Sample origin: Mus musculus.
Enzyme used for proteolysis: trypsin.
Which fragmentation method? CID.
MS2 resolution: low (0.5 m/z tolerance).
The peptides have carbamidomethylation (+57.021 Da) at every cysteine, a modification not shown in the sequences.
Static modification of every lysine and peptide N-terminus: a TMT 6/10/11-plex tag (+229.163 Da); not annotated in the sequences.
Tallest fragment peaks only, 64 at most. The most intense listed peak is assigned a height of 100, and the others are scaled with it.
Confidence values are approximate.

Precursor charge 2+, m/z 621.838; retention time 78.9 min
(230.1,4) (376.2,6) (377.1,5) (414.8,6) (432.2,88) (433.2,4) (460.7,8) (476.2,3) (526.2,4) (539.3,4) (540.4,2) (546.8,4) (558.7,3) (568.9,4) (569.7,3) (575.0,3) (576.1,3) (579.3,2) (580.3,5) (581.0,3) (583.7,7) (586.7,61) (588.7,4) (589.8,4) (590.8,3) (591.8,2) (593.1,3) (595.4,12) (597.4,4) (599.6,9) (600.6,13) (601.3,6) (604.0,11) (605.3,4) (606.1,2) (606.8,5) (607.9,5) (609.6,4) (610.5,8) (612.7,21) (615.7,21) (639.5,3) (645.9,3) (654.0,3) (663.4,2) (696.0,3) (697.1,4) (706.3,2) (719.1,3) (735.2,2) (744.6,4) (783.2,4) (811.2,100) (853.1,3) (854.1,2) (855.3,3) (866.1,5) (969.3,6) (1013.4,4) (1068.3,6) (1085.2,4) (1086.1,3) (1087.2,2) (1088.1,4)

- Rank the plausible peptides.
  - FFTADTGVR: 0.90

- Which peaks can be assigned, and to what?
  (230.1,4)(unassigned) (376.2,6)(unassigned) (377.1,5)(b1) (414.8,6)(unassigned) (432.2,88)(y4) (433.2,4)(y4 iso1) (460.7,8)(unassigned) (476.2,3)(unassigned) (526.2,4)(unassigned) (539.3,4)(unassigned) (540.4,2)(unassigned) (546.8,4)(unassigned) (558.7,3)(unassigned) (568.9,4)(unassigned) (569.7,3)(unassigned) (575.0,3)(unassigned) (576.1,3)(unassigned) (579.3,2)(unassigned) (580.3,5)(unassigned) (581.0,3)(unassigned) (583.7,7)(unassigned) (586.7,61)(unassigned) (588.7,4)(unassigned) (589.8,4)(unassigned) (590.8,3)(unassigned) (591.8,2)(unassigned) (593.1,3)(unassigned) (595.4,12)(unassigned) (597.4,4)(unassigned) (599.6,9)(unassigned) (600.6,13)(unassigned) (601.3,6)(unassigned) (604.0,11)(unassigned) (605.3,4)(unassigned) (606.1,2)(unassigned) (606.8,5)(unassigned) (607.9,5)(unassigned) (609.6,4)(unassigned) (610.5,8)(unassigned) (612.7,21)(p-H2O++) (615.7,21)(unassigned) (639.5,3)(unassigned) (645.9,3)(unassigned) (654.0,3)(unassigned) (663.4,2)(unassigned) (696.0,3)(unassigned) (697.1,4)(unassigned) (706.3,2)(unassigned) (719.1,3)(y7) (735.2,2)(unassigned) (744.6,4)(unassigned) (783.2,4)(unassigned) (811.2,100)(b5) (853.1,3)(unassigned) (854.1,2)(unassigned) (855.3,3)(unassigned) (866.1,5)(unassigned) (969.3,6)(b7) (1013.4,4)(unassigned) (1068.3,6)(b8) (1085.2,4)(unassigned) (1086.1,3)(unassigned) (1087.2,2)(unassigned) (1088.1,4)(unassigned)

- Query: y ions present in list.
  y4 and y7.

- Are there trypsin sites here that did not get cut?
  None.

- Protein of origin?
  Cochlin (Coch, Q62507), residues 257 to 265.